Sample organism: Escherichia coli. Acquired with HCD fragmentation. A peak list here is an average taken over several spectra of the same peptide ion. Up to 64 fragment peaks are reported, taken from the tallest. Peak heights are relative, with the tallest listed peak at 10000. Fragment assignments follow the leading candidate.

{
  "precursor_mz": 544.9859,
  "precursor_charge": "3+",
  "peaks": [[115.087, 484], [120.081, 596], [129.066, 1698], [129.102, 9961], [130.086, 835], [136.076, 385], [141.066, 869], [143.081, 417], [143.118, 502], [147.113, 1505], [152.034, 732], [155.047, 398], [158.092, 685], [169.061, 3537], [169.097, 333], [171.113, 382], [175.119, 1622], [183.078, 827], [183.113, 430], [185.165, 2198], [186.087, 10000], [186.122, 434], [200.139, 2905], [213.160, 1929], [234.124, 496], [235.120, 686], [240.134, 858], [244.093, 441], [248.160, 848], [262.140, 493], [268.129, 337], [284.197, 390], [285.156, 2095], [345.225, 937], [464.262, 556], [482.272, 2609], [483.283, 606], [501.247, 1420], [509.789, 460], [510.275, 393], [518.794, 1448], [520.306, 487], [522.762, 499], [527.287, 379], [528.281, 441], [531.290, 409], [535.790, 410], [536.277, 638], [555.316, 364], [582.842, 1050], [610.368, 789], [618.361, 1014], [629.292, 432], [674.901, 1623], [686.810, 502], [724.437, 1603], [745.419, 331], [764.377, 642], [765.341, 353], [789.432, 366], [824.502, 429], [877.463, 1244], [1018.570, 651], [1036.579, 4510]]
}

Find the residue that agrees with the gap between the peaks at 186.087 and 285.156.
Gap: 99.069 | Match: valine (V) | Residue mass: 99.068

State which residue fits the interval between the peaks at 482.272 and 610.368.
The gap is 128.096, which matches lysine (K), residue mass 128.095.

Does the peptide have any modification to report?
Reportable modification: yes; carboxymethylation on K6.

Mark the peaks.
- 147.113: y1 +K
- 248.160: y2 +T
- 482.272: y4 +PH
- 610.368: y5 +K
- 824.502: y7 +TI
- 582.842: y10(2+) +K(+58.01)PG
- 618.361: y11(2+) +A
- 674.901: y12(2+) +L
- 724.437: y13(2+) +V
- 186.087: b2 +GQ
- 285.156: b3 +V
- 129.102: y1-H2O
- 130.086: y1-NH3
- 464.262: y4-H2O
- 169.061: b2-NH3
- 268.129: b3-NH3
- 158.092: a2
- 284.197: internal VLA
- 483.283: y4 iso1

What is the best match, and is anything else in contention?
GQVLAK(+58.01)PGTIKPHTK - near certain

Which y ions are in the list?
y1, y2, y4, y5, y7, y10, y11, y12 and y13.